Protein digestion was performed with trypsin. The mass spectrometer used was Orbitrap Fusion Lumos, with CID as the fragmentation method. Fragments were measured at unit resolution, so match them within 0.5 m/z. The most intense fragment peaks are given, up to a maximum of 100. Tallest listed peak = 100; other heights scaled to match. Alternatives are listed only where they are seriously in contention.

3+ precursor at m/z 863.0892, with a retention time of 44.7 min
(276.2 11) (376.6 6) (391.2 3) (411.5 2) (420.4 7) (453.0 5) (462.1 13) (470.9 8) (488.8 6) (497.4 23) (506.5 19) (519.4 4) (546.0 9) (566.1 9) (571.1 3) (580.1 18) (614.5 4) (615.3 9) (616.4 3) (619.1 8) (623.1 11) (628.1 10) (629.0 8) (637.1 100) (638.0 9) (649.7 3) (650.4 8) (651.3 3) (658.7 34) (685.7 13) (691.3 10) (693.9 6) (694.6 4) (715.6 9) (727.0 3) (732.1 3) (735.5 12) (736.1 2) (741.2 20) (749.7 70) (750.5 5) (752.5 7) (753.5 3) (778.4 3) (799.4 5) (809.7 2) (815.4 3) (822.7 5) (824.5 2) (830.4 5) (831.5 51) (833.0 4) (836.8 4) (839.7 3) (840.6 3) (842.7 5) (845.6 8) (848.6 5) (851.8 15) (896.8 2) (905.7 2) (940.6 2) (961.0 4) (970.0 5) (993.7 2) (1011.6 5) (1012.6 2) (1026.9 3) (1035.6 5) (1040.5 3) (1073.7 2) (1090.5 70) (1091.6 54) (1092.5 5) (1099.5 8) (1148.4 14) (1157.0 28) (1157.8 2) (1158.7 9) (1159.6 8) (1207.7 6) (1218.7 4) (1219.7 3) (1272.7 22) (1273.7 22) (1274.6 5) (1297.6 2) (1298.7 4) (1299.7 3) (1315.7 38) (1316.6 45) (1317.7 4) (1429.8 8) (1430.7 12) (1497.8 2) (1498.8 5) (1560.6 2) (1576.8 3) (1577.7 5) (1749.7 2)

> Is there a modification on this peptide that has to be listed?
Yes, a TMT 6/10/11-plex tag on the N-terminus.

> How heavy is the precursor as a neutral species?
Applying (m/z − 1.00728) × 3 yields 2586.246 Da.

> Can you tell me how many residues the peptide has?
21 residues long.

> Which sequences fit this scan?
[+229.1629]-ASLNHSTAFNPQPQSQMQDTR
ID confidence: 99%

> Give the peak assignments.
276.2 (y2), 391.2 (y3), 420.4 (b6++), 470.9 (b7++), 497.4 (y8++ or b8-H2O++), 506.5 (b8++), 519.4 (y4), 546.0 (y9++), 580.1 (b9++), 615.3 (b4), 616.4 (b4 13C), 628.1 (b10-H2O++), 637.1 (b10++), 650.4 (y5), 651.3 (y5 13C), 658.7 (y11++ or y17+++), 685.7 (b11++), 715.6 (y12++), 735.5 (b5-NH3), 749.7 (b12++), 752.5 (b5), 753.5 (b5 13C), 778.4 (y6), 824.5 (y14++), 839.7 (b6), 905.7 (b15++), 940.6 (b7), 1011.6 (b8), 1012.6 (b8 13C), 1090.5 (y9), 1091.6 (y9 13C), 1099.5 (b18++), 1157.0 (b19++), 1158.7 (b9), 1159.6 (b9 13C), 1218.7 (y10), 1219.7 (y10 13C), 1272.7 (b10), 1315.7 (y11), 1429.8 (y12), 1497.8 (b12), 1576.8 (y13)

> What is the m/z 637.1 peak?
Ion: b10++. m/z: 637.1. Corresponds to the first 10 residues (ASLNHSTAFN), charge 2+.

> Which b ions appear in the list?
b4, b5, b6, b7, b8, b9, b10, b11, b12, b15, b18 and b19.